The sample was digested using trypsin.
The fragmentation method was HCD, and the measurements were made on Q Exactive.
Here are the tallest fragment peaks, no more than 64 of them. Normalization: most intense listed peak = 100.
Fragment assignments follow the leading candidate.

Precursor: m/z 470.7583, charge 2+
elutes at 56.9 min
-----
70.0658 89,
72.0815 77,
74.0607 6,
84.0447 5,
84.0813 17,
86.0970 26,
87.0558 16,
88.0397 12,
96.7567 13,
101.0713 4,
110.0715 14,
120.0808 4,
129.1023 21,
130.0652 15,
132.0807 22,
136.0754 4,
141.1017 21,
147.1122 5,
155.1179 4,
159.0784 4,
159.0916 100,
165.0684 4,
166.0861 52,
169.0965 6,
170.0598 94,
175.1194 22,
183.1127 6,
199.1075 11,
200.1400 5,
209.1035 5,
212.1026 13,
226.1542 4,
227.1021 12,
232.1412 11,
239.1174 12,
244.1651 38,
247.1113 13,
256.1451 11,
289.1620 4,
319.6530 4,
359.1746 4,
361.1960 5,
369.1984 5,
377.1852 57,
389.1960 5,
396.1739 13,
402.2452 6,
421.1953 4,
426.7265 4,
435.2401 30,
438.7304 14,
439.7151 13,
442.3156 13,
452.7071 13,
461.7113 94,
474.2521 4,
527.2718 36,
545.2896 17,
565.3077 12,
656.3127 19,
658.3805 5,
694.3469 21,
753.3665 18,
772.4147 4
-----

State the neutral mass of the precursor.
Evaluating 2 × (m/z − 1.00728) gives 939.502 Da.

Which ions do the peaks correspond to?
70.0658 = imm P, 74.0607 = imm T, 84.0447 = imm E-H2O, 84.0813 = imm K-NH3, 86.0970 = imm L/I, 87.0558 = imm N, 129.1023 = y1-H2O, 141.1017 = a2, 147.1122 = y1, 169.0965 = b2, 226.1542 = y2-H2O, 244.1651 = y2, 426.7265 = y8-NH3++, 435.2401 = y8++, 474.2521 = y4, 545.2896 = y5, 658.3805 = y6, 772.4147 = y7

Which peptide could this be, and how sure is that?
APNIATEPK
ID confidence: 99%

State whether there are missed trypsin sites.
It has none.